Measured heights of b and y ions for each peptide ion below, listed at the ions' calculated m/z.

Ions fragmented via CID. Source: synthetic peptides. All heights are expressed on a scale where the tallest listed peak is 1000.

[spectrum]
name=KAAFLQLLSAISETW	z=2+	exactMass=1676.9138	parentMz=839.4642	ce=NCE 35
mz Intensity Annotation
306.145 232 y2
418.245 24 b4
435.187 12 y3
522.219 171 y4
531.329 146 b5
578.858 110 b11^2+
622.374 37 b12^2+
635.304 354 y5
659.388 134 b6
686.895 122 b13^2+
706.341 207 y6
737.419 756 b14^2+
772.472 159 b7
793.373 268 y7
885.556 329 b8
906.457 122 y8
972.588 134 b9
1019.541 24 y9
1043.625 134 b10
1147.599 73 y10
1156.709 1000 b11
1243.741 146 b12
1260.683 37 y11
1372.783 329 b13
1473.831 37 b14

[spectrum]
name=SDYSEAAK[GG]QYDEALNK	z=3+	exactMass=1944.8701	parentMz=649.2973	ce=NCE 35
mz Intensity Annotation
203.066 30 b2
261.156 30 y2
366.130 40 b3
374.240 20 y3
426.709 20 y7^2+
445.277 40 y4
453.162 30 b4
483.712 20 b8^2+
490.738 40 y8^2+
547.741 60 b9^2+
574.320 60 y5
582.204 180 b5
611.807 170 y9^2+
629.273 70 b10^2+
682.844 210 y11^2+
686.786 10 b11^2+
689.346 150 y6
724.278 50 b7
747.365 170 y12^2+
751.307 10 b12^2+
786.826 10 b13^2+
790.881 360 y13^2+
843.368 20 b14^2+
852.410 160 y7
872.413 1000 y14^2+
900.390 20 b15^2+
929.926 40 y15^2+
966.416 40 b8
980.468 50 y8
1094.475 10 b9

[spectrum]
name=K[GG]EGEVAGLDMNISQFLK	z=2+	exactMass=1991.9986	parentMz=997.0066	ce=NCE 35
mz Intensity Annotation
372.188 210 b2
407.265 80 y3
429.209 30 b3
449.735 10 b8^2+
490.765 40 y8^2+
507.249 10 b9^2+
535.324 70 y4
548.279 30 y9^2+
558.252 190 b4
604.821 50 y10^2+
622.356 390 y5
629.790 90 b11^2+
633.332 50 y11^2+
657.320 390 b5
668.850 30 y12^2+
686.332 10 b12^2+
718.384 50 y13^2+
728.357 660 b6
729.848 100 b13^2+
735.440 160 y6
782.906 60 y14^2+
785.379 170 b7
793.878 80 b14^2+
811.416 100 y15^2+
849.483 200 y7
867.412 140 b15^2+
875.938 70 y16^2+
898.463 430 b8
923.954 190 b16^2+
980.523 560 y8
1013.490 150 b9
1095.550 570 y9
1144.530 140 b10
1208.634 180 y10
1258.573 80 b11
1265.656 1000 y11
1336.693 980 y12
1371.657 330 b12
1435.761 480 y13
1458.689 80 b13
1564.804 40 y14
1586.748 70 b14
1621.825 430 y15
1733.816 90 b15
1750.868 20 y16
1846.900 80 b16

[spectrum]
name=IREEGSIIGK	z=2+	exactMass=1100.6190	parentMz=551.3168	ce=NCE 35
mz Intensity Annotation
204.134 420 y2
270.192 40 b2
317.218 330 y3
336.669 10 b6^2+
393.211 30 b7^2+
399.235 50 b3
430.302 50 y4
449.753 20 b8^2+
478.264 20 b9^2+
494.775 110 y9^2+
517.334 20 y5
528.278 180 b4
574.356 100 y6
585.299 30 b5
672.331 160 b6
703.398 40 y7
785.415 710 b7
832.441 80 y8
898.499 1000 b8
955.521 380 b9

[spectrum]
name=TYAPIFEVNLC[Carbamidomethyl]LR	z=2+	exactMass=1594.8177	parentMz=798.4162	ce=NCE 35
mz Intensity Annotation
265.118 60 b2
288.203 10 y2
336.155 70 b3
448.234 110 y3
546.292 30 b5
561.318 50 y4
630.842 1000 y10^2+
666.361 630 y11^2+
675.361 180 y5
693.361 60 b6
774.429 130 y6
822.403 30 b7
903.472 190 y7
921.472 40 b8
1035.515 20 b9
1050.540 270 y8
1148.599 50 b10
1163.624 30 y9
1260.677 390 y10
1308.629 10 b11
1331.714 70 y11
1421.713 20 b12

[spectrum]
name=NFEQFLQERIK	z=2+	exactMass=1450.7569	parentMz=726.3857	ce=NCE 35
mz Intensity Annotation
260.197 56 y2
262.119 296 b2
391.161 370 b3
416.298 481 y3
467.279 93 y7^2+
519.220 130 b4
531.309 389 y8^2+
545.341 889 y4
595.830 352 y9^2+
596.791 648 b9^2+
653.333 185 b10^2+
666.288 481 b5
669.364 444 y10^2+
673.399 1000 y5
779.372 111 b6
786.483 685 y6
907.431 370 b7
933.552 685 y7
1036.473 93 b8
1061.610 574 y8
1190.653 259 y9
1192.575 315 b9
1305.659 222 b10

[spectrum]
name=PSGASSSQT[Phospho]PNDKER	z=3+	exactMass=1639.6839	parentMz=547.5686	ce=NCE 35
mz Intensity Annotation
175.119 49 y1
185.092 73 b2
216.632 73 y3^2+
242.114 49 b3
274.145 24 y4^2+
304.162 73 y2
313.151 49 b4
331.167 24 y5^2+
379.693 1000 y6^2+
400.183 73 b5
432.257 146 y3
470.200 268 y7^2+
487.215 98 b6
534.229 122 y8^2+
547.283 49 y4
574.247 24 b7
577.746 98 y9^2+
621.262 98 y10^2+
664.778 293 y11^2+
669.272 24 b13^2+
700.296 268 y12^2+
702.305 24 b8
728.807 951 y13^2+
733.793 73 b14^2+
758.379 122 y6
772.323 659 y14^2+

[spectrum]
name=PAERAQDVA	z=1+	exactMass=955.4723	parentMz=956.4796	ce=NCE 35
mz Intensity Annotation
454.241 80 b4
525.278 10 b5
653.337 40 b6
659.347 80 y6
768.363 1000 b7
867.432 110 b8

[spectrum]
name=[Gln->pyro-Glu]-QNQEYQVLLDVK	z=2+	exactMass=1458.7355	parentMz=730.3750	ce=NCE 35
mz Intensity Annotation
226.082 20 b2
246.181 150 y2
354.141 150 b3
361.208 640 y3
474.292 610 y4
483.183 410 b4
489.287 20 y8^2+
553.808 30 y9^2+
587.376 870 y5
617.838 70 y10^2+
646.247 440 b5
674.859 100 y11^2+
686.445 440 y6
774.305 130 b6
814.503 570 y7
873.374 1000 b7
977.567 370 y8
986.458 790 b8
1099.542 710 b9
1106.609 100 y9
1214.569 110 b10
1313.637 340 b11

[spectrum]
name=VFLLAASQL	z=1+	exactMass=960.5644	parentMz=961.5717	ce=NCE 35
mz Intensity Annotation
360.228 20 b3
418.230 10 y4
473.312 50 b4
489.267 100 y5
544.349 120 b5
602.351 70 y6
615.386 500 b6
702.419 250 b7
715.435 70 y7
830.477 1000 b8
862.503 20 y8

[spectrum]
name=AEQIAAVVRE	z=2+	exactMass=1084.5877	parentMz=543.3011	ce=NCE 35
mz Intensity Annotation
201.087 40 b2
304.162 300 y2
329.146 150 b3
403.230 360 y3
442.230 210 b4
443.261 280 y8^2+
469.775 1000 b9^2+
502.298 300 y4
507.783 30 y9^2+
513.267 250 b5
573.336 460 y5
584.304 200 b6
644.373 440 y6
683.372 270 b7
757.457 170 y7
782.441 260 b8
885.515 90 y8
938.542 230 b9